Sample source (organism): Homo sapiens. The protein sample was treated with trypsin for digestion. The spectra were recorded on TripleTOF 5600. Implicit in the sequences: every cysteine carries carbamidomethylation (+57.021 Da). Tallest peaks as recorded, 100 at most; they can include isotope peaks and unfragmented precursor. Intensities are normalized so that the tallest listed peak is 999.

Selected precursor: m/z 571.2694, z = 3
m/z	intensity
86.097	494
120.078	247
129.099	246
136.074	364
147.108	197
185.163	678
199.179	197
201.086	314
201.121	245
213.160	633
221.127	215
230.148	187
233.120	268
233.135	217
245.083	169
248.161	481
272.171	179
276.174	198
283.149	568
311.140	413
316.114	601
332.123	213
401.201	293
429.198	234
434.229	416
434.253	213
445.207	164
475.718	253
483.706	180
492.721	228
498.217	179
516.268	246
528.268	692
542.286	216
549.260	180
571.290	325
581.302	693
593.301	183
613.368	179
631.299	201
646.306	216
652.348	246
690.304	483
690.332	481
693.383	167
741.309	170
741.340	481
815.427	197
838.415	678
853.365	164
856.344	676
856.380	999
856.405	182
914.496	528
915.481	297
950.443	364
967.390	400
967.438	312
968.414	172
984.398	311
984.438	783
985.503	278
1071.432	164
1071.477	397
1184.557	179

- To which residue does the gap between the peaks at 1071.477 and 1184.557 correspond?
  Observed difference: 113.080. Matching residue: leucine or isoleucine (L/I). Residue mass: 113.084.

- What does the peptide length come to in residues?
  Length: 14 residues.

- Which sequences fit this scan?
    LVAEDLSQDCFWTK (firm)

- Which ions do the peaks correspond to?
  86.097 -> L/I immonium; 120.078 -> F immonium; 185.163 -> a2; 201.086 -> internal-AE; 213.160 -> b2; 230.148 -> y2-H2O; 248.161 -> y2; 316.114 -> internal-AED; 429.198 -> internal-AEDL; 483.706 -> y7-H2O²⁺; 492.721 -> y7²⁺; 528.268 -> b5; 581.302 -> y4; 741.309 -> y12-H2O²⁺; 741.340 -> y5; 838.415 -> b8-H2O; 856.380 -> y6; 856.405 -> precursor²⁺; 967.390 -> y7-NH3; 984.438 -> y7; 1071.477 -> y8; 1184.557 -> y9

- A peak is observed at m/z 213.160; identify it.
  It is b2 at m/z 213.160: the first 2 residues (LV), charge 1+.